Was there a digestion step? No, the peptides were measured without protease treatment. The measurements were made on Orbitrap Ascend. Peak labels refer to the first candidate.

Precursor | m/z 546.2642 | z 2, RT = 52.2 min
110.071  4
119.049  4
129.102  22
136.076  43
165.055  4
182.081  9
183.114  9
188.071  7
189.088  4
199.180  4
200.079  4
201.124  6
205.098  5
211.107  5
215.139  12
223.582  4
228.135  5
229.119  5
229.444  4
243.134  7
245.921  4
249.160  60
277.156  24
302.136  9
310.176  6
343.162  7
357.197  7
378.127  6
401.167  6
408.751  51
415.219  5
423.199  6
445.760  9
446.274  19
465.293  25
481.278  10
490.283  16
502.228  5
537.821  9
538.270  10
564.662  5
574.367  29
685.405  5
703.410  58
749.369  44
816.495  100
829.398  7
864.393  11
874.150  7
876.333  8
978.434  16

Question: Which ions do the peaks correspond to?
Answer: y1 +Y 182.081, y2 +K 310.176, y4 +PM 538.270, y6 +PN 749.369, y7 +D 864.393, y8 +N 978.434, b2 +LN 228.135, b3 +D 343.162, b2-NH3 211.107, internal PMK 357.197, immonium Y 136.076

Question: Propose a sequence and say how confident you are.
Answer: {"LNDPNPMKY": "very strong"}
Probably co-isolated: YLLEKSRAI (2+), giving b2 277.156, y4 446.274, y5 574.367, y6 703.410, y7 816.495